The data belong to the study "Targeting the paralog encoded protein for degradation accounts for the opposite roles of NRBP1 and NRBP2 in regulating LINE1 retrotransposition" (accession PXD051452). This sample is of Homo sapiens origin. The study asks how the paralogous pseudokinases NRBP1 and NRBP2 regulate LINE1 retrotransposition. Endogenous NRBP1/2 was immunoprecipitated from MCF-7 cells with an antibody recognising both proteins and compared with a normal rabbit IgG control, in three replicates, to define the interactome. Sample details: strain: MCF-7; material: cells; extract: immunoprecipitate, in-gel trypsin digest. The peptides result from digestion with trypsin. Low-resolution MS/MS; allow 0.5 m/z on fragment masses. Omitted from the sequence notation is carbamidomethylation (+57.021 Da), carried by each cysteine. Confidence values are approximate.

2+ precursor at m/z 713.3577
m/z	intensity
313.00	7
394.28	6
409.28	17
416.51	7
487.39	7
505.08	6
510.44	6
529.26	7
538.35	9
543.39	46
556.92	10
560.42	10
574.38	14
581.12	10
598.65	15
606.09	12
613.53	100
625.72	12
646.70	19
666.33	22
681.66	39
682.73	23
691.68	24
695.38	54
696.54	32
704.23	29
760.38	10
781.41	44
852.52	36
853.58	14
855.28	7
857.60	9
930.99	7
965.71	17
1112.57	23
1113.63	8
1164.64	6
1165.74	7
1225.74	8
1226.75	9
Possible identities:
1. TVLM(+15.99)LADQM(+31.99)ISR (prob. 90%)
Elemental formula: C58H104N16O21S2; Error: +0.4 ppm; Share of listed intensity explained: 47%; Bonds covered: 8 of 11; Residues the ladder does not order: T1-V2, M9-I10, S11-R12
Annotation: 538.35: y4+, 556.92: y9++, 574.38: b5+, 613.53: y10++, 666.33: y5+, 704.23: p-H2O++, 760.38: b7+, 781.41: y6+, 852.52: y7+, 853.58: y7+ iso1, 965.71: y8+, 1112.57: y9+, 1113.63: y9+ iso1, 1164.64: b10+, 1225.74: y10+